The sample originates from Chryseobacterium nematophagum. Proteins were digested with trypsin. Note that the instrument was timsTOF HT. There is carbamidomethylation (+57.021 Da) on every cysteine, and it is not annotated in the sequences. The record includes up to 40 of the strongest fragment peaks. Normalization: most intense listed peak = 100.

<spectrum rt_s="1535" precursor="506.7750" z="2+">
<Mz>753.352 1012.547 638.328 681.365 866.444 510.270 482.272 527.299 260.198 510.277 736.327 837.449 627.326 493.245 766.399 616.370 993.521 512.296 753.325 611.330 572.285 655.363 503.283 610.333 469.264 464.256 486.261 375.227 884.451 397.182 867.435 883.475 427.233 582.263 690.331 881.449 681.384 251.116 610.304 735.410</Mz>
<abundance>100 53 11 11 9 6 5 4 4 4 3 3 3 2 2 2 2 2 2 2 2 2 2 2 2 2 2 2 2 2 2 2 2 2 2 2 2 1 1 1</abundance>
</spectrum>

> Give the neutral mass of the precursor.
1011.535 Da = 2 × (m/z − 1.00728).

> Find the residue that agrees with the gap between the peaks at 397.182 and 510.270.
The gap comes to 113.088. The residue that fits is leucine or isoleucine (L/I), residue mass 113.084.

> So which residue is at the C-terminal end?
That is lysine (K).

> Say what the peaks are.
y2 +LK: 260.20
y3 +D: 375.23
y4 +Q: 503.28
y5 +I: 616.37
b3 +(pyro)-QRE: 397.18
b4 +I: 510.27
b5 +Q: 638.33
b6 +D: 753.35
b7 +L: 866.44
y4-NH3: 486.26
b2-NH3: 251.12
b4-NH3: 493.25
b6-NH3: 736.33
a4: 482.27
a5: 610.33
parent: 1012.55
REIQ internal: 527.30

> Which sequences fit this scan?
(pyro)-QREIQDLK (firm)